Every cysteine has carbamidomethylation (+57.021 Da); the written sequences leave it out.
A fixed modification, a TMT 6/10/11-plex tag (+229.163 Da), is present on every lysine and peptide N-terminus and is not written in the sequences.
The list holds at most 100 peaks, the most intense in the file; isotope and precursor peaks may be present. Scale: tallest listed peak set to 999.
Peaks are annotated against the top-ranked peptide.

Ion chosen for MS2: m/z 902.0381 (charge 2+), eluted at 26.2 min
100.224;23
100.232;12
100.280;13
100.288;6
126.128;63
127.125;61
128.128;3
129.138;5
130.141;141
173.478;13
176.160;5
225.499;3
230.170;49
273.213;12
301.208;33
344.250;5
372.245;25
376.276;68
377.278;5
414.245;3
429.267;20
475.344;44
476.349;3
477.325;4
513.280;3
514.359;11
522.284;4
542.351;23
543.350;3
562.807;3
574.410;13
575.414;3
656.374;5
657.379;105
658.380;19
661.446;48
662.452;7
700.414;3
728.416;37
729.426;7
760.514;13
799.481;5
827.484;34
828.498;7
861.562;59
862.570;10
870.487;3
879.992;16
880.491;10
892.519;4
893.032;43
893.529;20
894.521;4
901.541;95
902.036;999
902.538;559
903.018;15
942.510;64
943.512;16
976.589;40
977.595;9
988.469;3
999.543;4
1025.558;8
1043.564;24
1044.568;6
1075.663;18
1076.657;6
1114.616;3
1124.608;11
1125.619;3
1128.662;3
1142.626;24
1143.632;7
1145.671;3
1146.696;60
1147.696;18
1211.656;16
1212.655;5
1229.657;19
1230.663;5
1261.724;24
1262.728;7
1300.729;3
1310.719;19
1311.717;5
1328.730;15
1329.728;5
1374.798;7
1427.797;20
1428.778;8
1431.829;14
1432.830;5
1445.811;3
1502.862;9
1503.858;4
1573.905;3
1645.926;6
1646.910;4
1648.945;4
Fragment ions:
y1	376.276
y2	475.344
y3	574.410
y4	661.446
y5	760.514
y6	861.562
y7	976.589
y8	1075.663
y9	1146.696
y10	1261.724
y11	1374.798
y12	1431.829
y13	1502.862
b1	301.208
b2	372.245
b3	429.267
b4	542.351
b5	657.379
b6	728.416
b7	827.484
b8	942.510
b9	1043.564
b10	1142.626
b11	1229.657
b12	1328.730
b13	1427.797
b10-18	1124.608
b11-18	1211.656
b12-18	1310.719
a1	273.213
a2	344.250
a4	514.359
a12	1300.729
precursor-18^2+	893.032
precursor^2+	902.036
intact tag	230.170
reporter	126.128
reporter	127.125
reporter	128.128
reporter	129.138
reporter	130.141
y1 13C	377.278
y2 13C	476.349
b4 13C	543.350
y3 13C	575.414
b5 13C	658.380
y4 13C	662.452
y6 13C	862.570
precursor-18^2+ 13C	893.529
precursor^2+ 13C	902.538
b8 13C	943.512
y7 13C	977.595
b9 13C	1044.568
y8 13C	1076.657
b10-18 13C	1125.619
b10 13C	1143.632
y9 13C	1147.696
b11-18 13C	1212.655
b11 13C	1230.663
y10 13C	1262.728
b12-18 13C	1311.717
b12 13C	1329.728
y12 13C	1432.830
y13 13C	1503.858
Potential peptides:
  AAGLDAVDTVSVVK (0.99)
Calculated mass: 1802.0555 Da | Matched intensity: 90% | Backbone bonds with an ion: 13 of 13 | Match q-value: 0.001 | From protein: Protein disulfide-isomerase (PDI, O48949)

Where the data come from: The sample is from Chlamydomonas reinhardtii. The sample: material: extracellular vesicles from culture medium. The protease used was trypsin. Run on Orbitrap Fusion, fragmented with HCD.